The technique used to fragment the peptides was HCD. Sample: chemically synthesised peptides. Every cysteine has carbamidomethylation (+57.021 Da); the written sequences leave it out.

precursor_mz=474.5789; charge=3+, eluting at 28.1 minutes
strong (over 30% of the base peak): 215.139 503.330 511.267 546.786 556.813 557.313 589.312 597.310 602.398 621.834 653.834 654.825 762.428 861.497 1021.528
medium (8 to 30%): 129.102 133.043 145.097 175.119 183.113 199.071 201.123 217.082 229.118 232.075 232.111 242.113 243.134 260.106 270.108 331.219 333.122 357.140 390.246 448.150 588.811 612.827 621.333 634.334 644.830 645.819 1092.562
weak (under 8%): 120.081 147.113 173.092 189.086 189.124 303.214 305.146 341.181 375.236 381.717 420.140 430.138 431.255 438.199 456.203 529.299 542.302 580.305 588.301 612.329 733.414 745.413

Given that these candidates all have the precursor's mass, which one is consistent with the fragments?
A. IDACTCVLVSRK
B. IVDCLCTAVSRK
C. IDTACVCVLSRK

IDTACVCVLSRK, labeled C. Matched b and y ions stand at 9 for A, 4 for B and 16 for C.

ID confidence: secure
Assigned peaks:
147.113  y1
303.214  y2
390.246  y3
503.330  y4
602.398  y5
762.428  y6
381.717  y6++
861.497  y7
431.255  y7++
1021.528  y8
511.267  y8++
1092.562  y9
546.786  y9++
597.310  y10++
654.825  y11++
229.118  b2
129.102  y1-H2O
588.301  y10-H2O++
645.819  y11-H2O++
201.123  a2
145.097  internal TA-CO
173.092  internal TA
189.086  internal DT-CO
199.071  internal DT-H2O
217.082  internal DT
232.075  internal AC
232.111  internal CV-CO
260.106  internal CV
333.122  internal TAC
448.150  internal DTAC
133.043  imm(C(cam))